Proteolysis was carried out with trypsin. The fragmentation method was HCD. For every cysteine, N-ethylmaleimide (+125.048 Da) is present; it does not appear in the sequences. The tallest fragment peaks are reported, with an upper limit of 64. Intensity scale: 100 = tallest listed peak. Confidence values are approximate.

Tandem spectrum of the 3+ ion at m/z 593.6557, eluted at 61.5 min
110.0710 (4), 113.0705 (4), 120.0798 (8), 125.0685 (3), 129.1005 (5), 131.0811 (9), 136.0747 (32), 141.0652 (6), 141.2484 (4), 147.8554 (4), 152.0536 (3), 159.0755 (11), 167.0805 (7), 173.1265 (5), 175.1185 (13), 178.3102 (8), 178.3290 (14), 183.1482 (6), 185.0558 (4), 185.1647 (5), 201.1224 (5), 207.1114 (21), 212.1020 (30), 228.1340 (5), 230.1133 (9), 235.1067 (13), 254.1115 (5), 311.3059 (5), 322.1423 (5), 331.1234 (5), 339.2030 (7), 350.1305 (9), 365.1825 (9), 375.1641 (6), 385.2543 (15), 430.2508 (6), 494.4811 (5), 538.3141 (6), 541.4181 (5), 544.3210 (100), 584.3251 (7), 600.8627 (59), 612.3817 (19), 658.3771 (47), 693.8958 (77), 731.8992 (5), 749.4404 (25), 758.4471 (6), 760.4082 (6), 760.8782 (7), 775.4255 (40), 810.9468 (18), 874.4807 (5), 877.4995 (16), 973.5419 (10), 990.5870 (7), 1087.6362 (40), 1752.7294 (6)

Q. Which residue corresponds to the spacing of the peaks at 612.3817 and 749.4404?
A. The separation is 137.0587, consistent with histidine (H) at residue mass 137.0589.

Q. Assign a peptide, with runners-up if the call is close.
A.
1) ASAYADLPIQHGGIPLR (confidence 99%)

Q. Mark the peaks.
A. y1 = 175.1185 | y3 = 385.2543 | y6 = 612.3817 | y7 = 749.4404 | y8 = 877.4995 | y9 = 990.5870 | y10 = 1087.6362 | y10^2 = 544.3210 | y11^2 = 600.8627 | y12^2 = 658.3771 | y13^2 = 693.8958 | y14^2 = 775.4255 | y15^2 = 810.9468 | b2 = 159.0755 | b3 = 230.1133 | b2-H2O = 141.0652 | b3-H2O = 212.1020 | b4-H2O = 375.1641 | a2 = 131.0811 | internal AY-CO = 207.1114 | internal GGI = 228.1340 | internal AY = 235.1067 | internal PIQ = 339.2030 | imm. H = 110.0710 | imm. Y = 136.0747

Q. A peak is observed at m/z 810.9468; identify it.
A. The peak at m/z 810.9468 is y15^2: the last 15 residues (AYADLPIQHGGIPLR), charge 2+.

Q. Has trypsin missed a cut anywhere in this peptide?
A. Missed cleavages: none.

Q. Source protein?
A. NADH dehydrogenase (Ubiquinone) 1 alpha subcomplex 9 (Rt10032_c08g3510, A0A511KGJ6, Rhodotorula toruloides), residues 355 to 371 (not unique: other genes encoding it, 1).

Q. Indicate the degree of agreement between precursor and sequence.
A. Calculated m/z: 593.6564; error: -1.3 ppm.